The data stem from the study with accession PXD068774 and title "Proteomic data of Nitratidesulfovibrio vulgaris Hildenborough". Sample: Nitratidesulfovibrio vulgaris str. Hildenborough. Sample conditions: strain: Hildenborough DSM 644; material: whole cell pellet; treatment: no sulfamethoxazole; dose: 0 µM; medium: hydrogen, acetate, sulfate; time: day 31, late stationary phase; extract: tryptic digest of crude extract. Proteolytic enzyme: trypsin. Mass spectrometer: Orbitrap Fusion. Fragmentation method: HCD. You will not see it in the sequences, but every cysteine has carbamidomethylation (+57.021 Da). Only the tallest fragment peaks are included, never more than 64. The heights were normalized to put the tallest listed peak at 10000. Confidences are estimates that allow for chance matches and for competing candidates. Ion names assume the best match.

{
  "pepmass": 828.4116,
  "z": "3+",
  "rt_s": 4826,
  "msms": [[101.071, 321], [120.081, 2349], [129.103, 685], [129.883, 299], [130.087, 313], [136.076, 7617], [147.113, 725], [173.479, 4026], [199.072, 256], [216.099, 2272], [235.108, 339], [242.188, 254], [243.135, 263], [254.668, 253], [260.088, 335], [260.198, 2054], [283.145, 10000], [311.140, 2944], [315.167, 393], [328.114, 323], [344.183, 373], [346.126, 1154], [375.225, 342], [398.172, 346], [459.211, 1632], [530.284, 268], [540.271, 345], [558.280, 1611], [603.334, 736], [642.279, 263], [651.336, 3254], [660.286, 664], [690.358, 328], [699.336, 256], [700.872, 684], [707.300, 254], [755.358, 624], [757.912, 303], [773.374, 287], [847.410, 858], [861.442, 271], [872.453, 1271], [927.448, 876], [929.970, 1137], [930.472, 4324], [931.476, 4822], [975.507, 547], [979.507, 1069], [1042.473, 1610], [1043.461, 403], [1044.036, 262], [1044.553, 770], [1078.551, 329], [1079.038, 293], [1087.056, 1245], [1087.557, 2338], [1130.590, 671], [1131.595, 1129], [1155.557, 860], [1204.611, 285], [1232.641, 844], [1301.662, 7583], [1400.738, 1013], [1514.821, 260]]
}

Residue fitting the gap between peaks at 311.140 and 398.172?
The match is serine (S): gap 87.032, residue mass 87.032.

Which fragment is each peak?
147.11 y1; 260.20 y2; 375.23 y3; 603.33 y5; 847.41 y7; 975.51 y8; 1204.61 y10; 1301.66 y11; 651.34 y11++; 1400.74 y12; 700.87 y12++; 872.45 y15++; 929.97 y16++; 979.51 y17++; 1087.06 y19++; 311.14 b2; 398.17 b3; 129.10 y1-H2O; 130.09 y1-NH3; 242.19 y2-H2O; 283.15 a2; 216.10 int(SQ); 235.11 int(FS); 243.14 int(EL); 315.17 int(SQV); 328.11 int(DTE-H2O); 344.18 int(TEL); 346.13 int(DTE); 459.21 int(DTEL); 699.34 int(PTQKED); 101.07 Q immonium; 120.08 F immonium; 136.08 Y immonium; 1087.56 y19++ M+1

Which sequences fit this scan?
#1 YFSQVDTELVPTQKEDEVDLK	0.99

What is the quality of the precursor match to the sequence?
The computed m/z is 828.4111; the error is therefore +0.6 ppm.

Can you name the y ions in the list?
y1, y2, y3, y5, y7, y8, y10, y11, y12, y15, y16, y17 and y19.